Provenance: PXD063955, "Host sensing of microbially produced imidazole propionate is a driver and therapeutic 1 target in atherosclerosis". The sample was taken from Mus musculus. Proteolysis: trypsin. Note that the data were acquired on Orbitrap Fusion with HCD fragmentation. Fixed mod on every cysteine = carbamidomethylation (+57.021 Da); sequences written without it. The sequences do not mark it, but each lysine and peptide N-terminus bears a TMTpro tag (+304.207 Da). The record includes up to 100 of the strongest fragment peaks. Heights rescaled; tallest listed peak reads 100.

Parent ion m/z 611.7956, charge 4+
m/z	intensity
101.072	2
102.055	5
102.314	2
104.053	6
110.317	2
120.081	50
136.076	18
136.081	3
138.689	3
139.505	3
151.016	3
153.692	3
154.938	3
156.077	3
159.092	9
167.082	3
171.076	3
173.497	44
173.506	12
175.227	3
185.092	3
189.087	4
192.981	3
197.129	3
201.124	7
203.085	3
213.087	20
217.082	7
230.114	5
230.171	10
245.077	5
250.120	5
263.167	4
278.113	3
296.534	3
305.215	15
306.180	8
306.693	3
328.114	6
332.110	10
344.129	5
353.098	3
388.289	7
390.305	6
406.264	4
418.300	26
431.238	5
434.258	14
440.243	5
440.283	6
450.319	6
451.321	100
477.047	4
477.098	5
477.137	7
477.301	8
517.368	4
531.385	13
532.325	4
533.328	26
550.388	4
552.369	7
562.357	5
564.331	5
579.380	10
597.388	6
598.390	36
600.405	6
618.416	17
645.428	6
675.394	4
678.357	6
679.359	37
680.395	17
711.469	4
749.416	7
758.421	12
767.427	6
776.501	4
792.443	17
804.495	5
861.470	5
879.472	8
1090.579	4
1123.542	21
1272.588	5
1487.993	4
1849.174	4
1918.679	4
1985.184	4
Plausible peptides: {"EVFSSSDTDPDMAFCK": "99%"}
Modified residues: only the fixed ones
Molecular formula: C93[13C]14H164N20[15N]4O36S2
Error: +0.0 ppm
Cleavages seen: 8 of 15
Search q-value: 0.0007
Species: Mus musculus
Precursor neutral mass: 2443.153 Da
Residues whose order the peaks leave open: S5-D9, P10-A13
Marked peaks: 102.06: immonium E, 104.05: immonium M, 120.08: immonium F, 305.22: intact tag, 306.18: y2++, 328.11: internal DPD, 332.11: internal DTD, 344.13: internal PDM, 406.26: a1, 434.26: b1, 451.32: y1, 533.33: b2, 680.40: b3, 749.42: b4-H2O, 758.42: y3, 767.43: b4, 1272.59: b9